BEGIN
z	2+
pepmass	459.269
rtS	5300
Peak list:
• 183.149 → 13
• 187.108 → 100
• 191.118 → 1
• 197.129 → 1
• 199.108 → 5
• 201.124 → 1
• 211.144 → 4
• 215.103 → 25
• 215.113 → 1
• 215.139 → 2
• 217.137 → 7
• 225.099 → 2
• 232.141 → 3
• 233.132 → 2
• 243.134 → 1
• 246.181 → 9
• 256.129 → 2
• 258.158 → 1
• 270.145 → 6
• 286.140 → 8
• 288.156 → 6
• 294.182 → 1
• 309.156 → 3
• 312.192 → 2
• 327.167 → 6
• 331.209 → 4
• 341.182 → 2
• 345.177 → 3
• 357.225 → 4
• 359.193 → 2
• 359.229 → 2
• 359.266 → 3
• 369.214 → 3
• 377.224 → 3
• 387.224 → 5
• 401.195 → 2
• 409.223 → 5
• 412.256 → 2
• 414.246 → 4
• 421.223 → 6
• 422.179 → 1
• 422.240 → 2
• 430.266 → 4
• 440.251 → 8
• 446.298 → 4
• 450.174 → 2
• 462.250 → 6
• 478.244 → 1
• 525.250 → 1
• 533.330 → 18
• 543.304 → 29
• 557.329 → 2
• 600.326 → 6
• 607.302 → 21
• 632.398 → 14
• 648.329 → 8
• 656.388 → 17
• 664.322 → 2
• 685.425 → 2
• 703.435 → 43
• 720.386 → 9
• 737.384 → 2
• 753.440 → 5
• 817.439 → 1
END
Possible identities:
#1 DVAVSSLVK (confidence 99%)
Mods: none
Calculated mass: 916.5229 Da
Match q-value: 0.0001
Protein: Chlorophyllide reductase, BchY subunit (bchY, Q8KBG1)
Residues: 129-137
Taxon: Chlorobaculum tepidum
Explained peaks: a2+ (187.108), int. SL (201.124), b2+ (215.103), y4-NH3++ (215.139), y2+ (246.181), int. SSL-H2O (270.145), b3+ (286.140), int. SSL (288.156), int. AVSS (345.177), y3+ (359.266), int. VSSL (387.224), y4+ (446.298), y5+ (533.330), y6+ (632.398), y7-H2O+ (685.425), y7+ (703.435)
Probable co-eluting peptide: TPIWVM[+15.9949]R (2+, m/z 459.75): b2+ (199.108), b3+ (312.192), y3+ (421.223), y4+ (607.302), y5+ (720.386), y6+ (817.439)

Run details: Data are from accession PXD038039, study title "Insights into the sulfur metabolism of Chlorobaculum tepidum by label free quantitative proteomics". Sample: Chlorobaculum tepidum TLS. enzyme=trypsin. The experiment used HCD for fragmentation.